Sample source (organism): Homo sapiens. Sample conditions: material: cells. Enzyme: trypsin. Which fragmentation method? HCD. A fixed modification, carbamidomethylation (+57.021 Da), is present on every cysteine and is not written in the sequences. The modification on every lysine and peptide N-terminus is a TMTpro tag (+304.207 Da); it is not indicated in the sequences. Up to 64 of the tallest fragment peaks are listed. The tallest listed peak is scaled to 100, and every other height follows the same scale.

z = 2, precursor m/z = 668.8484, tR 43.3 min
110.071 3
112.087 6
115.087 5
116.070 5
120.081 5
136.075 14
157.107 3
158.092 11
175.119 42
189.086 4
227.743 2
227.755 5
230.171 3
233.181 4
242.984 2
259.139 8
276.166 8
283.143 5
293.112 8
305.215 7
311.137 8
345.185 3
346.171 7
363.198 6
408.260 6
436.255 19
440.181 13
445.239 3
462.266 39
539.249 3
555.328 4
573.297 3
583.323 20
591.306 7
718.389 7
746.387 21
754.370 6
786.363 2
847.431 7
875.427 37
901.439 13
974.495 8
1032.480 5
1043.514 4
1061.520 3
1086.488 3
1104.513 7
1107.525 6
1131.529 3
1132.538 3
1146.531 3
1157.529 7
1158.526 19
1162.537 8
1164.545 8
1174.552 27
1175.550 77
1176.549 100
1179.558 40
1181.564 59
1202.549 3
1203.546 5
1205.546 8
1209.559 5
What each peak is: 175.119 is y1, 276.166 is y2, 363.198 is y3, 462.266 is y4, 591.306 is y5, 754.370 is y6, 901.439 is y7, 436.255 is b1, 583.323 is b2, 746.387 is b3, 875.427 is b4, 974.495 is b5, 1061.520 is b6, 157.107 is y1-H2O, 158.092 is y1-NH3, 259.139 is y2-NH3, 345.185 is y3-H2O, 346.171 is y3-NH3, 445.239 is y4-NH3, 573.297 is y5-H2O, 1043.514 is b6-H2O, 408.260 is a1, 555.328 is a2, 718.389 is a3, 847.431 is a4, 440.181 is internal FYE, 539.249 is internal FYEV, 112.087 is immonium R-NH3, 120.081 is immonium F, 136.075 is immonium Y, 305.215 is whole tag
Sequences that fit:
* MFYEVSTR: 99%
Modifications: only the fixed ones; Error: +0.4 ppm; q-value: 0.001; From protein: Multifunctional protein CAD (CAD, P27708); Residues: 1968-1975; Taxon: Homo sapiens; Cleavage: one end was not made by the enzyme; Residues the ladder does not order: none